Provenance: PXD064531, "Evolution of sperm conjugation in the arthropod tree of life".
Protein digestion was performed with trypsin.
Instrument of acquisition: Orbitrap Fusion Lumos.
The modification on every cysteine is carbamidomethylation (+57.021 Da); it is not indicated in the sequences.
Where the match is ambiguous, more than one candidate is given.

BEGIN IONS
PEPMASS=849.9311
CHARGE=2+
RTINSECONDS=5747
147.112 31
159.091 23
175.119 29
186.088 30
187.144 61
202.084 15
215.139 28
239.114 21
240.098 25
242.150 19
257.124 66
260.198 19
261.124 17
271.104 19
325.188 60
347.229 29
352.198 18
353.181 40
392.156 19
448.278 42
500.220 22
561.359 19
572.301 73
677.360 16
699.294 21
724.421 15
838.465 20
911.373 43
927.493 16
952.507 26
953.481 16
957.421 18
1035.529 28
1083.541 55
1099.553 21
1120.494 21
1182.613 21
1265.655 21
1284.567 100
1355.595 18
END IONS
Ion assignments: y1+ (147.112), y2+ (260.198), y3+ (347.229), y4+ (448.278), y5+ (561.359), y6+ (724.421), y7+ (838.465), y8+ (952.507), y9+ (1083.541), y10+ (1182.613), b2+ (186.088), b3+ (257.124), y11-CH4SO+ (1265.655), b3-H2O+ (239.114), b3-NH3+ (240.098), b4-H2O+ (352.198), b4-NH3+ (353.181), b5-NH3+ (500.220), b9-H2O+ (957.421), b10-H2O+ (1120.494), internal-LT-CO (187.144), internal-LT (215.139), internal-GAL (242.150), internal-LM[Oxidation] (261.124), internal-NNY (392.156)
Possible identities:
1. QGALM[Oxidation]VMNNYLTSIK, 99%
PTMs: oxidation on M5 | Matched intensity: 59% | From protein: Amine oxidase domain-containing protein (g.28406, A0A1B6GBZ3) | Position in protein: 233-247 | Neutral mass: 1697.848 Da | Residues the ladder does not order: Q1-G2, L4-M5